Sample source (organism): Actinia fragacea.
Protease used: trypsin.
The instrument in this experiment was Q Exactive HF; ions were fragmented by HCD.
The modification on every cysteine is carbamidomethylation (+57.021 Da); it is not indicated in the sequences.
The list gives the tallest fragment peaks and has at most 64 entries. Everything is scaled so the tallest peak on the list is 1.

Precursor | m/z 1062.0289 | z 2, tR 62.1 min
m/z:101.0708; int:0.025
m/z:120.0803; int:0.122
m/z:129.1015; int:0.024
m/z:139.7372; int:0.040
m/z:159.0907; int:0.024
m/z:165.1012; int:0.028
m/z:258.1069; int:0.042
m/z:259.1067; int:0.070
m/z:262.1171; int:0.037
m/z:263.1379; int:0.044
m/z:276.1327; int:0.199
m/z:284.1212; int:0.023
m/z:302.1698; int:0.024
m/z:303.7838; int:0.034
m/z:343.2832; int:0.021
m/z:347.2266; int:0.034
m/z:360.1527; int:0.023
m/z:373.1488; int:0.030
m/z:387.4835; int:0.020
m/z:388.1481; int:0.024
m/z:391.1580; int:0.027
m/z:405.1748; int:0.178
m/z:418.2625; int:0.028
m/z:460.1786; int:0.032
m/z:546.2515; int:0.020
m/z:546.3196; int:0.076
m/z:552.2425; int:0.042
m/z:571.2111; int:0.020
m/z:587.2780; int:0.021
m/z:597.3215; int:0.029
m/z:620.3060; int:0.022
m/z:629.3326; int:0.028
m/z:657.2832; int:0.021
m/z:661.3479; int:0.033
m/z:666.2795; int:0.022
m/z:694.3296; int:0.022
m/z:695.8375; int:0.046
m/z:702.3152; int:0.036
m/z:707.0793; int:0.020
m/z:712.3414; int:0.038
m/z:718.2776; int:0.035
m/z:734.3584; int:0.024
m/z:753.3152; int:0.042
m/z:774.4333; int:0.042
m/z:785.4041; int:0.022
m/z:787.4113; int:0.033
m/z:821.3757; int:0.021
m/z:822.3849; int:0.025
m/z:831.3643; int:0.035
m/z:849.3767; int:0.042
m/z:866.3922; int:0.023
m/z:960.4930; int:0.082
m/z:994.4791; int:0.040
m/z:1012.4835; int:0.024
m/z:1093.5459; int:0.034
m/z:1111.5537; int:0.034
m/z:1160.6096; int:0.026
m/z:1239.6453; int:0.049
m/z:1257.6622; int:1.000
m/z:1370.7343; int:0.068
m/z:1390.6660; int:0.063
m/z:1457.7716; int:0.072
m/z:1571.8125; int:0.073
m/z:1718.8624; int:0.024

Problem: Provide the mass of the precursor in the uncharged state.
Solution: The calculation (m/z − 1.00728) × 2 returns 2122.043 Da.

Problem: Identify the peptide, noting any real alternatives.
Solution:
1. FQEFNSLPVTGELDQATVK [very strong]

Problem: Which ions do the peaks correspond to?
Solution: 347.23 [y3]; 418.26 [y4]; 546.32 [y5]; 661.35 [y6]; 774.43 [y7]; 960.49 [y9]; 1160.61 [y11]; 1257.66 [y12]; 629.33 [y12 2+]; 1370.73 [y13]; 1457.77 [y14]; 1571.81 [y15]; 276.13 [b2]; 405.17 [b3]; 552.24 [b4]; 666.28 [b5]; 753.32 [b6]; 866.39 [b7]; 129.10 [y1-H2O]; 1239.65 [y12-H2O]; 259.11 [b2-NH3]; 388.15 [b3-NH3]; 849.38 [b7-NH3]; 258.11 [internal-QE]; 262.12 [internal-FN]; 373.15 [internal-EFN-H2O]; 391.16 [internal-EFN]; 597.32 [internal-PVTGEL]; 101.07 [imm Q]; 120.08 [imm F]

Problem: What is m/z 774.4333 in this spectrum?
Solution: At m/z 774.4333: y7, corresponding to the last 7 residues (LDQATVK), charge 1+.

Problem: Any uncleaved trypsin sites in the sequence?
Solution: The peptide contains none.

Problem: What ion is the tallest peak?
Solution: mz=1257.6622; ion=y12; description=the last 12 residues (PVTGELDQATVK), charge 1+